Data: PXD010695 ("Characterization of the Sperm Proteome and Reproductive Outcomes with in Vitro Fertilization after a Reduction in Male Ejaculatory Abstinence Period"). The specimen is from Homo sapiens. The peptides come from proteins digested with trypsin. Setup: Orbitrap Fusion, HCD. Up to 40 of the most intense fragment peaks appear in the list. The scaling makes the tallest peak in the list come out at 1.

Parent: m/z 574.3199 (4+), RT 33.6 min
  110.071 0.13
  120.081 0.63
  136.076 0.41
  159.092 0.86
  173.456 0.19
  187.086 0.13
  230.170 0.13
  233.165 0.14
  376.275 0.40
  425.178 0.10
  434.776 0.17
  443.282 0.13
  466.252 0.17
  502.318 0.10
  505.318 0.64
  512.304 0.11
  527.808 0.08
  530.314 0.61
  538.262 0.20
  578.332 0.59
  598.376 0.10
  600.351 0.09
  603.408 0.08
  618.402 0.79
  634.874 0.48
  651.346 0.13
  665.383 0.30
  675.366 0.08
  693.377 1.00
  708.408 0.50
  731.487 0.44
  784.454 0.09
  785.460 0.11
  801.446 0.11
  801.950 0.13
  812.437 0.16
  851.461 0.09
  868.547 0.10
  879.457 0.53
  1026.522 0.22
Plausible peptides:
- [TMT6plex]-VNSYWFITADHLIEK[TMT6plex], probability 99%
PTMs: a TMT 6/10/11-plex tag on the N-terminus and a TMT 6/10/11-plex tag on K15
Calculated mass: 2293.2512 Da
Matched intensity: 86%
Bond coverage: 12 of 14
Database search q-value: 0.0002
Protein's organism: Homo sapiens
Residues whose order the peaks leave open: V1-N2, A9-D10
Fragment annotation: 376.275 y1 | 505.318 y2 | 618.402 y3 | 731.487 y4 | 868.547 y5 | 434.776 y5 2+ | 527.808 y7 2+ | 578.332 y8 2+ | 634.874 y9 2+ | 708.408 y10 2+ | 801.446 y11 2+ | 443.282 b2 | 530.314 b3 | 693.377 b4 | 879.457 b5 | 1026.522 b6 | 512.304 b3-H2O | 675.366 b4-H2O | 502.318 a3 | 665.383 a4 | 851.461 a5 | 425.178 internal-TADH | 110.071 imm(H) | 120.081 imm(F) | 136.076 imm(Y) | 159.092 imm(W) | 230.170 tag ion | 801.950 y11 2+ M+1